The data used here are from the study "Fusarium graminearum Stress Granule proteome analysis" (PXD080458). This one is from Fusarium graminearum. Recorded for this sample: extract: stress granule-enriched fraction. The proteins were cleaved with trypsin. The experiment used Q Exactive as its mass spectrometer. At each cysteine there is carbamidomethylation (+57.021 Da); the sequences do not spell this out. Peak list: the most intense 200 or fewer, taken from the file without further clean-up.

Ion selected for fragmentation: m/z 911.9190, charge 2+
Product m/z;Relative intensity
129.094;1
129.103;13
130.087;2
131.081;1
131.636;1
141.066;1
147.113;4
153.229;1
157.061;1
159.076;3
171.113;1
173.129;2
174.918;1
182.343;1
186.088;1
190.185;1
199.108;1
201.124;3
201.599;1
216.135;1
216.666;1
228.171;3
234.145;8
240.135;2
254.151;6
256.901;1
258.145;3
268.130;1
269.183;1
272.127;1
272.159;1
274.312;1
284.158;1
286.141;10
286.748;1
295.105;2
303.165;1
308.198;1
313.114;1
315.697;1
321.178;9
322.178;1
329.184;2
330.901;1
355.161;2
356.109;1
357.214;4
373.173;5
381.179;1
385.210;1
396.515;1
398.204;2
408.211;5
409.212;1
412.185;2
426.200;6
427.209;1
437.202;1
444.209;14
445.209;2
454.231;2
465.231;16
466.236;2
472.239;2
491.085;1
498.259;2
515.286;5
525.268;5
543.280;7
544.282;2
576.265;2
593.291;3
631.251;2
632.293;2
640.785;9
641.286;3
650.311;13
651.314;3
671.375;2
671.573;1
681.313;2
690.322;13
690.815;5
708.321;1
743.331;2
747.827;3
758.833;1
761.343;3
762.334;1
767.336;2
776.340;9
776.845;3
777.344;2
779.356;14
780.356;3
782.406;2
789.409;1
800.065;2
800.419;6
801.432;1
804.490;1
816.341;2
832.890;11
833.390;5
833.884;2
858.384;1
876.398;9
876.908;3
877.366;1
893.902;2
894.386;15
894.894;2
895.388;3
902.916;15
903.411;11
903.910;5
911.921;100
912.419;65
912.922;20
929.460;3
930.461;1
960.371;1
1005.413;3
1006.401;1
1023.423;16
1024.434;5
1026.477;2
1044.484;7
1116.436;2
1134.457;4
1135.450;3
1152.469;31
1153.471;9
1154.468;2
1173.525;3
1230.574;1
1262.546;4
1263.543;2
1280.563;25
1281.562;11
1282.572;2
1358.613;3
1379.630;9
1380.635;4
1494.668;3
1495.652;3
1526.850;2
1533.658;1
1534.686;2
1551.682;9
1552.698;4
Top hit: ASLGDVKEEDEGQGSSSK
Probability correct: 99%
Modified residues: none | Error: +0.3 ppm | Explained intensity: 90% | Backbone bonds with an ion: 17 of 17 | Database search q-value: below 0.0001 | Protein: VWFA domain-containing protein (FUG_LOCUS257754, A0A2H3FTM6) | Position in protein: 255-272 | Residues the ladder does not order: none
Fragment matches: [(129.103, "y1-H2O"), (130.087, "y1-NH3"), (131.081, "a2"), (141.066, "b2-H2O"), (147.113, "y1"), (159.076, "b2"), (171.113, "int(LG)"), (173.129, "int(SL-CO)"), (186.088, "int(GQ)"), (201.124, "int(SL)"), (216.135, "y2-H2O"), (228.171, "int(VK)"), (234.145, "y2"), (240.135, "int(KE-H2O)"), (254.151, "b3-H2O"), (258.145, "int(KE)"), (272.127, "int(GDV)"), (272.159, "b3"), (286.141, "int(LGD)"), (303.165, "y3-H2O"), (321.178, "y3"), (322.178, "y3 M+1"), (329.184, "b4"), (357.214, "int(VKE)"), (373.173, "int(SLGD)"), (385.210, "int(LGDV)"), (408.211, "y4"), (409.212, "y4 M+1"), (426.200, "b5-H2O"), (444.209, "b5"), (445.209, "b5 M+1"), (465.231, "y5"), (466.236, "y5 M+1"), (472.239, "int(DVKE)"), (515.286, "a6"), (525.268, "b6-H2O"), (543.280, "b6"), (544.282, "b6 M+1"), (576.265, "y6-NH3"), (593.291, "y6"), (640.785, "y12^2+"), (641.286, "y12^2+ M+1"), (650.311, "y7"), (651.314, "y7 M+1"), (671.375, "b7"), (681.313, "y13-H2O^2+"), (690.322, "y13^2+"), (708.321, "b14^2+"), (743.331, "b15-NH3^2+"), (747.827, "y14^2+"), (761.343, "y8-H2O"), (762.334, "y8-NH3"), (767.336, "y15-H2O^2+"), (776.340, "y15^2+"), (776.845, "y15^2+ M+1"), (777.344, "y15^2+ M+2"), (779.356, "y8"), (780.356, "y8 M+1"), (782.406, "b8-H2O"), (800.419, "b8"), (832.890, "y16^2+"), (833.390, "y16^2+ M+1"), (833.884, "y16^2+ M+2"), (876.398, "y17^2+"), (877.366, "y9-NH3"), (894.386, "y9"), (895.388, "y9 M+1"), (902.916, "prec-H2O^2+"), (903.411, "prec-H2O^2+ M+1"), (903.910, "prec-H2O^2+ M+2"), (911.921, "prec^2+"), (912.419, "prec^2+ M+1"), (912.922, "prec^2+ M+2"), (929.460, "b9"), (930.461, "b9 M+1"), (1005.413, "y10-H2O"), (1006.401, "y10-NH3"), (1023.423, "y10"), (1024.434, "y10 M+1"), (1026.477, "b10-H2O"), (1044.484, "b10"), (1134.457, "y11-H2O"), (1152.469, "y11"), (1153.471, "y11 M+1"), (1154.468, "y11 M+2"), (1173.525, "b11"), (1262.546, "y12-H2O"), (1263.543, "y12-H2O M+1"), (1280.563, "y12"), (1281.562, "y12 M+1"), (1282.572, "y12 M+2"), (1358.613, "b13"), (1379.630, "y13"), (1380.635, "y13 M+1"), (1494.668, "y14"), (1533.658, "y15-H2O"), (1551.682, "y15"), (1552.698, "y15 M+1")]